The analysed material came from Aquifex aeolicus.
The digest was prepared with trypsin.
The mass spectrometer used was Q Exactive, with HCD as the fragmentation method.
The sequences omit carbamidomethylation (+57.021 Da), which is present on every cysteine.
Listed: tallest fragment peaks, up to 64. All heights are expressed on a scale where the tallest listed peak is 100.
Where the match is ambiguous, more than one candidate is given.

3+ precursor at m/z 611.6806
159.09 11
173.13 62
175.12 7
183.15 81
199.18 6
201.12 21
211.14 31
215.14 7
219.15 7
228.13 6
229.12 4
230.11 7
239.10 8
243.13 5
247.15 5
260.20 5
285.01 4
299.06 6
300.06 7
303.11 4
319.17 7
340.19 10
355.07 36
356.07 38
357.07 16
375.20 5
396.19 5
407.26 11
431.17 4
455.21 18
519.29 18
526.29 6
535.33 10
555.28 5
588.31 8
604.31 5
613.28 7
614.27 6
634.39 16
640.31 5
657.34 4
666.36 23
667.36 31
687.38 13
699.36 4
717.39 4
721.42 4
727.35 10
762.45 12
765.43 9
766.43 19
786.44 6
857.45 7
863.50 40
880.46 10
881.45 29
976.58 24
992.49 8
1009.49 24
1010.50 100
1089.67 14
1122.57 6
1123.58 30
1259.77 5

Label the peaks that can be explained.
260.20: y2
407.26: y3
535.33: y4
634.39: y5
762.45: y6
863.50: y7
976.58: y8
1089.67: y9
1259.77: y11
201.12: b2
857.45: b9
613.28: b7-H2O
614.27: b7-NH3
727.35: b8-NH3
173.13: a2
303.11: MGN internal
375.20: VQF internal

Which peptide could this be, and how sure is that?
SIMGNAGILITQVQFLK
Probability correct: 99%

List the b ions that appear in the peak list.
b2 and b9.

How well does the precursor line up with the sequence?
The theoretical value, m/z 611.6816, yields a relative error of -1.6 ppm.